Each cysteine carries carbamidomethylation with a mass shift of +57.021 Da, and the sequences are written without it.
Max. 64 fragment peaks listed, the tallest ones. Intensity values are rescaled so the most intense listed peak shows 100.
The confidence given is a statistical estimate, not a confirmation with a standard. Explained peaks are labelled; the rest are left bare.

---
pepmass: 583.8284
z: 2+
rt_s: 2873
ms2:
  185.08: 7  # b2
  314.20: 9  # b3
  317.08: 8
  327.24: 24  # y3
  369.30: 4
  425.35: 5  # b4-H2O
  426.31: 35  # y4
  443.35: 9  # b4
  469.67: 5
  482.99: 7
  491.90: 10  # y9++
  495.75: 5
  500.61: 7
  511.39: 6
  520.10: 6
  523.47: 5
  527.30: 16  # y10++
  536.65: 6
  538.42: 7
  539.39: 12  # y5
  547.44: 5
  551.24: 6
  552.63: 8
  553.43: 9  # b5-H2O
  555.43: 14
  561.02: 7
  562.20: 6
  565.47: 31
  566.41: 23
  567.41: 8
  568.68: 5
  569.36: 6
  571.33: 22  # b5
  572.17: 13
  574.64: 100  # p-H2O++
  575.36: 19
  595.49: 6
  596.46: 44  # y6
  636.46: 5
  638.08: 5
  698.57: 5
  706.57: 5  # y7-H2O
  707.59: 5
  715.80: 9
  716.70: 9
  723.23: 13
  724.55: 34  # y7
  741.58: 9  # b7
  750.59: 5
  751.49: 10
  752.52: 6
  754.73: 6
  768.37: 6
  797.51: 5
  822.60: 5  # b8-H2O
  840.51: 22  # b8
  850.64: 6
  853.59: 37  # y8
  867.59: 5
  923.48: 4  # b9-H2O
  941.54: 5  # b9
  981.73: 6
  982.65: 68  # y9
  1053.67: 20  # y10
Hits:
1) IAEEQGLVTAK[Label:13C(6)15N(2)] (99%)
Modified residues: a heavy SILAC label on K11 | Formula: C44[13C]6H87N11[15N]2O18 | Monoisotopic mass: 1165.6434 Da | Share of listed intensity explained: 61% | Backbone bonds with an ion: 9 of 10 | Observed mass: 1165.642 Da

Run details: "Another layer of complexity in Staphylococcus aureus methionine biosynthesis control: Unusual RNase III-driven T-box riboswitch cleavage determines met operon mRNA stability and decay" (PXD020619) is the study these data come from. In terms of species, the sample is from Staphylococcus aureus subsp. aureus str. Newman. Glass-bead lysis, TCEP reduction, iodoacetamide alkylation, tryptic in-solution digest, C18 ZipTip desalting; nanoLC (20 cm C18, 180 min acetonitrile gradient) on Orbitrap Elite/Velos Pro, full scan at 60,000 resolution, top-20 CID MS/MS in ion trap. The digestion used trypsin. Fragmentation = CID. Fragment tolerance: 0.5 m/z.